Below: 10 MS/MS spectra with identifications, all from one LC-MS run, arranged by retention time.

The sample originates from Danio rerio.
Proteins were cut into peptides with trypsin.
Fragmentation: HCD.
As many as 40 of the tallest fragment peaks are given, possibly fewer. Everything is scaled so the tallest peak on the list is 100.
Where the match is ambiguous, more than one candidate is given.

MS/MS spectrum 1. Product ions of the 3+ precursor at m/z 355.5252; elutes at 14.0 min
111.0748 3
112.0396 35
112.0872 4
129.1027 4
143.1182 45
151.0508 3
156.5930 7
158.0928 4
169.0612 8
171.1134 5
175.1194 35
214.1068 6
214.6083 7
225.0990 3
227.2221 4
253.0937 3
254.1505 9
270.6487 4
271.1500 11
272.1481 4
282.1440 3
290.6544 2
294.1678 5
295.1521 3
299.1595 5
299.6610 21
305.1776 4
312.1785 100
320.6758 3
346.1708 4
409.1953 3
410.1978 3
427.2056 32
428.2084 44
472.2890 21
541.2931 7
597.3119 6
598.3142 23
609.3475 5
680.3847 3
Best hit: AQNAAHPSLR (high, 90%)
PTMs: none
Elemental formula: C44H73N17O14
Precursor mass error: +1.4 ppm
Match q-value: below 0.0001
Organism: Danio rerio
Peak labels:
112.0872 R-NH3 immonium
158.0928 y1-NH3+
175.1194 y1+
305.1776 y5++
472.2890 y4+
609.3475 y5+
680.3847 y6+

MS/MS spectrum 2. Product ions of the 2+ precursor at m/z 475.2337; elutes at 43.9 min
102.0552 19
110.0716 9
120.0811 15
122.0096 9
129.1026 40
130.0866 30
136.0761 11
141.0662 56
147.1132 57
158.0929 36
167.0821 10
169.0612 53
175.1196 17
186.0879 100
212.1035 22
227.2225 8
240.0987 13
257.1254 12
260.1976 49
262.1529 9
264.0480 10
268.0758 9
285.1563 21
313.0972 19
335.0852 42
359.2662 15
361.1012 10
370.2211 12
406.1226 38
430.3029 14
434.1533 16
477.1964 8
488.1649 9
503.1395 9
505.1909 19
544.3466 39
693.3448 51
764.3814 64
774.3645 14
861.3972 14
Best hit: ANAC[+45.9877]NAVIK (high, 90%)
Organism: Danio rerio
Peak labels:
129.1026 y1-H2O+
130.0866 y1-NH3+
147.1132 y1+
158.0929 a2+
169.0612 b2-NH3+
186.0879 b2+
240.0987 b3-NH3+
257.1254 b3+
260.1976 y2+
264.0480 internal-C[+45.9877]N
285.1563 internal-NAV
335.0852 internal-NAC[+45.9877]
359.2662 y3+
406.1226 b4+
430.3029 y4+
434.1533 internal-C[+45.9877]NAV
503.1395 b5-NH3+
544.3466 y5+
693.3448 y6+
764.3814 y7+
861.3972 y8-NH3+

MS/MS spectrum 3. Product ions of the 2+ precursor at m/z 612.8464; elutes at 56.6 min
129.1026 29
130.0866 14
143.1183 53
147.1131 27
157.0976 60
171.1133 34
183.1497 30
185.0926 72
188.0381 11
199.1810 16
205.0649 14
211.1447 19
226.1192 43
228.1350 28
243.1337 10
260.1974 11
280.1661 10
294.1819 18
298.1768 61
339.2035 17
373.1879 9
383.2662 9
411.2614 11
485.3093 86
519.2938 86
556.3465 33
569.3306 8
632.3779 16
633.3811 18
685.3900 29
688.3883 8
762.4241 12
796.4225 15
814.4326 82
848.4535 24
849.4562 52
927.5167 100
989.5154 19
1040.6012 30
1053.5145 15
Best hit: SPIIEEAPQIK (very high, 99%)
PTMs: none
Elemental formula: C55H93N13O18
Precursor mass error: +1.7 ppm
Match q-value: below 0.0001
Organism: Danio rerio
Peak labels:
129.1026 y1-H2O+
130.0866 y1-NH3+
147.1131 y1+
157.0976 a2+
183.1497 internal-PI-CO
185.0926 b2+
211.1447 internal-PI
226.1192 internal-PQ
243.1337 internal-IE
260.1974 y2+
280.1661 b3-H2O+
298.1768 b3+
339.2035 internal-PQI
383.2662 a4+
411.2614 b4+
485.3093 y4+
556.3465 y5+
569.3306 y10++
685.3900 y6+
796.4225 y7-H2O+
814.4326 y7+
927.5167 y8+
1040.6012 y9+
Apparently also in the isolation window: VAGM(+15.99)SELPGAFK, charge 2, m/z 611.81; its peaks: b2+ 171.1133, b3+ 228.1350, y2+ 294.1819, y5+ 519.2938, y6+ 632.3779, y8+ 848.4535

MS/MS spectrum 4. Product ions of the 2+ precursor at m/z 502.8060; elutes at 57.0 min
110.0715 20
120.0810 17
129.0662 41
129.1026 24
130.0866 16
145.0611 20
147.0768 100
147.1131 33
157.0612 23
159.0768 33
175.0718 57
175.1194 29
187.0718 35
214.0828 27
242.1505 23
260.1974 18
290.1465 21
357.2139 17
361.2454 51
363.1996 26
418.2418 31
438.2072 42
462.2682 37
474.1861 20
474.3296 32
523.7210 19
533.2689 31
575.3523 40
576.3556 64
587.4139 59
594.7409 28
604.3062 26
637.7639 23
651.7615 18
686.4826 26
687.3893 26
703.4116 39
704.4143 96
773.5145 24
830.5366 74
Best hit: SSGSVLITLK (very high, 99%)
PTMs: none
Elemental formula: C44H81N11O15
Precursor mass error: +6.1 ppm
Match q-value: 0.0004
Organism: Danio rerio
Peak labels:
129.1026 y1-H2O+
130.0866 y1-NH3+
147.0768 a2+
147.1131 y1+
157.0612 b2-H2O+
175.0718 b2+
214.0828 b3-H2O+
260.1974 y2+
357.2139 internal-GSVL
361.2454 y3+
474.3296 y4+
587.4139 y5+
686.4826 y6+
773.5145 y7+
830.5366 y8+
Apparently also in the isolation window: DAIQLVSTR, charge 2, m/z 501.78; its peaks: y1+ 175.1194, b2+ 187.0718, y3+ 363.1996, y4+ 462.2682, y5+ 575.3523, y6+ 703.4116

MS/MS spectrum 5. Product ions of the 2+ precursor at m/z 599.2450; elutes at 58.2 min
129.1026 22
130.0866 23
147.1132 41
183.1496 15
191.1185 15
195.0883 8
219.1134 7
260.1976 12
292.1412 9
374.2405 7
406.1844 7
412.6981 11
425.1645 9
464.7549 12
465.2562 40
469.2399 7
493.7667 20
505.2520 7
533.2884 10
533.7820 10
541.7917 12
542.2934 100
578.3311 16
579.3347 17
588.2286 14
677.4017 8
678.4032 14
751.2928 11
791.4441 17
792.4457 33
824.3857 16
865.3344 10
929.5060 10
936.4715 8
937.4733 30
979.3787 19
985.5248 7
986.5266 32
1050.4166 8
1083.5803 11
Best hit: FANNYYC[+45.9877]TR (high, 90%)
Organism: Danio rerio
Peak labels:
191.1185 a2+
219.1134 b2+
425.1645 y3+
588.2286 y4+
751.2928 y5+
865.3344 y6+
979.3787 y7+
1050.4166 y8+

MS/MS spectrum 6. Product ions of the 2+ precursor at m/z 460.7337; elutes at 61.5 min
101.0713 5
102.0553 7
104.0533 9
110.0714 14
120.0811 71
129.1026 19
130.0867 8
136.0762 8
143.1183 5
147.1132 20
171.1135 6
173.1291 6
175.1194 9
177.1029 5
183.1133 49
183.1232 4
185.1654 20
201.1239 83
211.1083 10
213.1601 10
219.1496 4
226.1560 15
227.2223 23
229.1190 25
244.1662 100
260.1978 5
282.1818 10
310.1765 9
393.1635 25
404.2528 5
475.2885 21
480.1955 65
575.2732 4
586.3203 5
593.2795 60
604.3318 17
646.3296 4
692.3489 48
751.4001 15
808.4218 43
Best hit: EVVLSC[+45.9877]PK (high, 90%)
Peak labels:
102.0553 a1+
129.1026 y1-H2O+
130.0867 y1-NH3+
147.1132 y1+
185.1654 internal-VL-CO
201.1239 a2+
211.1083 b2-H2O+
213.1601 internal-VL
226.1560 y2-H2O+
229.1190 b2+
244.1662 y2+
310.1765 b3-H2O+
393.1635 y3+
480.1955 y4+
575.2732 y5-H2O+
593.2795 y5+
692.3489 y6+
Apparently also in the isolation window: LGFEAGSIK, charge 2, m/z 461.26; its peaks: b2+ 171.1135, y2+ 260.1978, y4+ 404.2528, y5+ 475.2885, y6+ 604.3318, y7+ 751.4001, y8+ 808.4218

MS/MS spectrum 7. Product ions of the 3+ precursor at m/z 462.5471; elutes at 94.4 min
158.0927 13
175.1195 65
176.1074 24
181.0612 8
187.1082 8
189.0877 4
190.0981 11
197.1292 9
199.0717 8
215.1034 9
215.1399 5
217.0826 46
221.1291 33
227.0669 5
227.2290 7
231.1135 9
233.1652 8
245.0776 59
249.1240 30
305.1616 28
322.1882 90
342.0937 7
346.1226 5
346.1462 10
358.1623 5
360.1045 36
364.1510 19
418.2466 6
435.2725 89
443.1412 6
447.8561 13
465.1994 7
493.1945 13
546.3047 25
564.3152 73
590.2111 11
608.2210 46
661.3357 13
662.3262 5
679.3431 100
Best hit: FTDEDVDELFR (very high, 99%)
PTMs: none
Elemental formula: C61H88N14O23
Precursor mass error: +3.5 ppm
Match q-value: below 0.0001
Organism: Danio rerio
Peak labels:
158.0927 y1-NH3+
175.1195 y1+
187.1082 internal-DV-CO
189.0877 internal-TD-CO
199.0717 internal-TD-H2O
215.1034 internal-DV
217.0826 internal-TD
221.1291 a2+
227.0669 internal-DE-H2O
231.1135 b2-H2O+
245.0776 internal-DE
249.1240 b2+
305.1616 y2-NH3+
322.1882 y2+
342.0937 internal-DED-H2O
346.1226 internal-TDE
358.1623 internal-DEL
360.1045 internal-DED
364.1510 b3+
418.2466 y3-NH3+
435.2725 y3+
465.1994 a4+
493.1945 b4+
546.3047 y4-H2O+
564.3152 y4+
590.2111 b5-H2O+
608.2210 b5+
661.3357 y5-H2O+
679.3431 y5+

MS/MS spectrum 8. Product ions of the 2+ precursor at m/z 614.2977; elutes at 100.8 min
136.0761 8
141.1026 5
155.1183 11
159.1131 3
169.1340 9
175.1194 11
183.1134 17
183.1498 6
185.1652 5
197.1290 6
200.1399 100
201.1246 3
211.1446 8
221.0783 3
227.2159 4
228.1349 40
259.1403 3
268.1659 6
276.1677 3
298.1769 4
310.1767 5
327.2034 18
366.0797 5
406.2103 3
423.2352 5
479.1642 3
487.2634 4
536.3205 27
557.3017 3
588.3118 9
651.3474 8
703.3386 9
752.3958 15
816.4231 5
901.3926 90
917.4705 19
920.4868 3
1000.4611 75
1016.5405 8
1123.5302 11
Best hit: NLVC[+45.9877]TDLFTR (high, 90%)
Peak labels:
175.1194 y1+
200.1399 a2+
228.1349 b2+
259.1403 y2-NH3+
276.1677 y2+
310.1767 b3-NH3+
327.2034 b3+
366.0797 internal-C[+45.9877]TD
406.2103 y3-NH3+
423.2352 y3+
479.1642 internal-C[+45.9877]TDL
536.3205 y4+
651.3474 y5+
752.3958 y6+
901.3926 y7+
1000.4611 y8+

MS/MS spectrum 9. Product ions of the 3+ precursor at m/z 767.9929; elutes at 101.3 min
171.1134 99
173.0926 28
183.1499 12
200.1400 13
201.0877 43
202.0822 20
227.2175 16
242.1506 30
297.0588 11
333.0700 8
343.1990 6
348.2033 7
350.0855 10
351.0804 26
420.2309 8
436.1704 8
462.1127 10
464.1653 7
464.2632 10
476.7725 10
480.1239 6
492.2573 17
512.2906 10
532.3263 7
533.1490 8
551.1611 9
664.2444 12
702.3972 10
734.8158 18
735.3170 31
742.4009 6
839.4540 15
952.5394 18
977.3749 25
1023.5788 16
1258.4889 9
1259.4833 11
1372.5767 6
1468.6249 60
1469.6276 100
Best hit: AVAEC[+45.9877]SNIPLSGHPIHLAC[+45.9877]C[+45.9877]E (high, 90%)
Organism: Danio rerio
Peak labels:
171.1134 b2+
242.1506 b3+
297.0588 y2+
333.0700 internal-C[+45.9877]SN-H2O
348.2033 internal-HPI
350.0855 internal-AEC[+45.9877]
351.0804 internal-C[+45.9877]SN
464.1653 internal-C[+45.9877]SNI
480.1239 internal-EC[+45.9877]SN
492.2573 internal-PLSGH
532.3263 internal-PIHLA
734.8158 y13++
735.3170 y13++ iso1
977.3749 y8+
1258.4889 y11+
1259.4833 y11+ iso1
1468.6249 y13+
1469.6276 y13+ iso1

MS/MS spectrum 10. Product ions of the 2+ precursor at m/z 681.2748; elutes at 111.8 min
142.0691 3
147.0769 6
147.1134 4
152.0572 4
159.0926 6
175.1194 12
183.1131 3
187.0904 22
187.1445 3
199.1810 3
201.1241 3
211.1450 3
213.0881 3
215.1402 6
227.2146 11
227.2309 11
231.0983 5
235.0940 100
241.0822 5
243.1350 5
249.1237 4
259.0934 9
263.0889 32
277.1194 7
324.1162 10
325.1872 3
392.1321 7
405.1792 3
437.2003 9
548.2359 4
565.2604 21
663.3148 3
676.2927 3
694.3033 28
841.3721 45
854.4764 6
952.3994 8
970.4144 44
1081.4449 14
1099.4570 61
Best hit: C[+45.9877]LEEFEQLC[+45.9877]R (high, 90%)
Organism: Danio rerio
Peak labels:
175.1194 y1+
215.1402 internal-LE-CO
231.0983 internal-EE-CO
235.0940 a2+
241.0822 internal-EE-H2O
243.1350 internal-LE
249.1237 internal-EF-CO
259.0934 internal-EE
263.0889 b2+
277.1194 internal-EF
324.1162 y2+
392.1321 b3+
405.1792 internal-FEQ
437.2003 y3+
548.2359 y4-NH3+
565.2604 y4+
676.2927 y5-H2O+
694.3033 y5+
841.3721 y6+
952.3994 y7-H2O+
970.4144 y7+
1081.4449 y8-H2O+
1099.4570 y8+